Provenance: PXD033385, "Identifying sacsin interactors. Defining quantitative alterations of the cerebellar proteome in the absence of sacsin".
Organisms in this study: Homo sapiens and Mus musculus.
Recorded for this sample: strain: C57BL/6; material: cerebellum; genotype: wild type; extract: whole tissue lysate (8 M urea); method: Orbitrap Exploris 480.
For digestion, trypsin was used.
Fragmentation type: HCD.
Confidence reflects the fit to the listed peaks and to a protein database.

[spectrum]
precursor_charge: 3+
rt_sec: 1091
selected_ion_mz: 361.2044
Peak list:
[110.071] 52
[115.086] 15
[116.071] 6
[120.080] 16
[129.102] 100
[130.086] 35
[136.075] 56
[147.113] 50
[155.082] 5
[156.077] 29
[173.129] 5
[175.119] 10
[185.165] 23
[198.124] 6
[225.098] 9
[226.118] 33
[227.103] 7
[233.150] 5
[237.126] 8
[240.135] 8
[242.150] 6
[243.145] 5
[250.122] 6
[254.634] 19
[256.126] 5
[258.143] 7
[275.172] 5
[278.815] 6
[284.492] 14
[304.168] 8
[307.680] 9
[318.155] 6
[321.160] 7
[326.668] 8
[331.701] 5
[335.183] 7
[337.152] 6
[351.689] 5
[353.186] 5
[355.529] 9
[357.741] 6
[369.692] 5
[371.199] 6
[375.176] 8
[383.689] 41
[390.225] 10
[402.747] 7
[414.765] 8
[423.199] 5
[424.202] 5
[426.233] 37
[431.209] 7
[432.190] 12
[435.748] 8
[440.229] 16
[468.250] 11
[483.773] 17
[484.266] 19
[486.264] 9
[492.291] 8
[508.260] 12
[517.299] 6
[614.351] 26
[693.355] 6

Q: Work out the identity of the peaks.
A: {"129.102": "y_1-H2O", "147.113": "y_1", "130.086": "y_1-NH3", "226.118": "b_2", "614.351": "y_5", "484.266": "y_8-NH3²⁺", "483.773": "y_8-H2O²⁺", "468.250": "b_4", "307.680": "y_5²⁺", "355.529": "p-NH3³⁺", "258.143": "y_2-NH3", "517.299": "y_4", "198.124": "a_2", "275.172": "y_2"}

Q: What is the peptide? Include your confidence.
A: PQNKPELQK
Certainty: firm
Runners-up: n/a

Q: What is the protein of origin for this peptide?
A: Protein FAM107B (FAM107B, Q9H098, Homo sapiens), residues 47 to 55; it is shared, with other genes numbering 1.

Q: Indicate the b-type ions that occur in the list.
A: b2 and b4.

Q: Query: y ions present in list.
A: y1, y2, y4 and y5.